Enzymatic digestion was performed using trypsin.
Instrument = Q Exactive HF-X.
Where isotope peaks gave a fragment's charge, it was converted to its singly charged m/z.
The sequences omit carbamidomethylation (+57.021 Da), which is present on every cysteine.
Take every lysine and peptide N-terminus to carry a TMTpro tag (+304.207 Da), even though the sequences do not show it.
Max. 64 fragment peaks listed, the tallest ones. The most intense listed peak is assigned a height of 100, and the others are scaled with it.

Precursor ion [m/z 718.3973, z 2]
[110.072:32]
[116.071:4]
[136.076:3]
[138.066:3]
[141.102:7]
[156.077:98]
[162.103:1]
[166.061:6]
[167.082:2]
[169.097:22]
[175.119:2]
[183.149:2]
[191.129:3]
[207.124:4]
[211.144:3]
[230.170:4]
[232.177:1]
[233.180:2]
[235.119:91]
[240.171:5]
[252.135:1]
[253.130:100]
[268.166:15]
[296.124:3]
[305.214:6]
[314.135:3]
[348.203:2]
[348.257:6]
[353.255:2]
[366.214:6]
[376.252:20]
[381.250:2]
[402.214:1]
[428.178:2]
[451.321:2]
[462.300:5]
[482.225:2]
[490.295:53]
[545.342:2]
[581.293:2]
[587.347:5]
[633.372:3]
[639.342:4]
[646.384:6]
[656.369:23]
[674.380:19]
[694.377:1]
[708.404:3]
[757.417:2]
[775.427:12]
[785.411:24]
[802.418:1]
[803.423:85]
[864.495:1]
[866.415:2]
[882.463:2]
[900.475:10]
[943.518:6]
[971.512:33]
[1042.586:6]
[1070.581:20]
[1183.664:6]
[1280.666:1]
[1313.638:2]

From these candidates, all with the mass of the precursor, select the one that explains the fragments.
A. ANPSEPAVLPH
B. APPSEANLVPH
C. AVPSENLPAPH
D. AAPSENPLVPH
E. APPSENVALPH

A (ANPSEPAVLPH).

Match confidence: very high
Fragment matches: imm. H (110.072), y1-H2O+ (138.066), int(PA-CO) (141.102), y1+ (156.077), int(PA) (169.097), int(LP-CO) (183.149), int(LP) (211.144), y2-H2O+ (235.119), y2+ (253.130), int(PAV) (268.166), int(PSE-H2O) (296.124), tag ion (305.214), int(PSE) (314.135), y3-H2O+ (348.203), a1+ (348.257), y3+ (366.214), b1+ (376.252), int(PAVL) (381.250), int(NPSE) (428.178), a2+ (462.300), int(PSEPA) (482.225), b2+ (490.295), int(PSEPAV) (581.293), b3+ (587.347), y6+ (633.372), a4+ (646.384), b4-H2O+ (656.369), b4+ (674.380), a5+ (775.427), b5-H2O+ (785.411), b5+ (803.423), b6-H2O+ (882.463), b6+ (900.475), a7+ (943.518), b7+ (971.512), a8+ (1042.586), b8+ (1070.581), b9+ (1183.664)